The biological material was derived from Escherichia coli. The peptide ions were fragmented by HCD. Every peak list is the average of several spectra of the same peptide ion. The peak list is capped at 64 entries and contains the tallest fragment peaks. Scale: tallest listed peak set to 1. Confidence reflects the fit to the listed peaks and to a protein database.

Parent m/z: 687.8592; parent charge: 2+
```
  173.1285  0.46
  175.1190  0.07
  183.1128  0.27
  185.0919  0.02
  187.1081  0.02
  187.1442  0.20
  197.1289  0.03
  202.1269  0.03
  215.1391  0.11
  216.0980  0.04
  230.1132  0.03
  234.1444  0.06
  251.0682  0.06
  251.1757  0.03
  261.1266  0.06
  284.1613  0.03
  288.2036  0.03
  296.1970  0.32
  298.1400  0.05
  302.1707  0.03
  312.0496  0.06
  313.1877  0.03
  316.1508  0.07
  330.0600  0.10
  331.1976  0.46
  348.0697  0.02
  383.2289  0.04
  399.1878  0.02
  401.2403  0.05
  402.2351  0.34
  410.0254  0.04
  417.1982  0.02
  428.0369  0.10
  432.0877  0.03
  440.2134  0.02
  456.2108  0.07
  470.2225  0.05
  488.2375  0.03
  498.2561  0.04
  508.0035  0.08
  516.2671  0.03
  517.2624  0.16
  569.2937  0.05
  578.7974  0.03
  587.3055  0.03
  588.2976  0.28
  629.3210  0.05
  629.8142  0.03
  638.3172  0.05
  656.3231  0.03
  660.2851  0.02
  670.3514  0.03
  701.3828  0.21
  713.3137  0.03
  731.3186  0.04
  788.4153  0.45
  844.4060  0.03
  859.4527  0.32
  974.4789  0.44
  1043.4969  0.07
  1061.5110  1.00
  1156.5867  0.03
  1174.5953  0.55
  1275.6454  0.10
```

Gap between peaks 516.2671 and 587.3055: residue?
The two peaks differ by 71.0384; this matches alanine (A), residue mass 71.0371.

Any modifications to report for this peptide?
No reportable modification.

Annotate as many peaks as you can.
234.1444 → y2
331.1976 → y3
402.2351 → y4
517.2624 → y5
588.2976 → y6
701.3828 → y7
788.4153 → y8
859.4527 → y9
974.4789 → y10
1061.5110 → y11
1174.5953 → y12
1275.6454 → y13
401.2403 → b4
516.2671 → b5
587.3055 → b6
313.1877 → y3-H2O
1043.4969 → y11-H2O
1156.5867 → y12-H2O
578.7974 → y12-H2O++
629.3210 → y13-H2O++
629.8142 → y13-NH3++
183.1128 → b2-H2O
296.1970 → b3-H2O
383.2289 → b4-H2O
498.2561 → b5-H2O
569.2937 → b6-H2O
656.3231 → b7-H2O
173.1285 → a2
185.0919 → int PS
187.1442 → int TL-CO
197.1289 → int TL-H2O
215.1391 → int TL
284.1613 → int TLS-H2O
298.1400 → int LSD-H2O
302.1707 → int TLS
316.1508 → int LSD
417.1982 → int TLSD

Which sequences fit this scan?
VTLSDASLADAPSK
Assignment confidence: 0.99
Not ruled out: none

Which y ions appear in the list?
y2, y3, y4, y5, y6, y7, y8, y9, y10, y11, y12 and y13.

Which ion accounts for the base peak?
The ion y11 gives the peak at m/z 1061.5110; it corresponds to the last 11 residues (SDASLADAPSK), charge 1+.

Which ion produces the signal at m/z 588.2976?
m/z 588.2976 is assigned as y6, that is, the last 6 residues (ADAPSK), charge 1+.

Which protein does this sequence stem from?
Uncharacterized lipoprotein YbaY (ybaY, P77717), residues 70 to 83.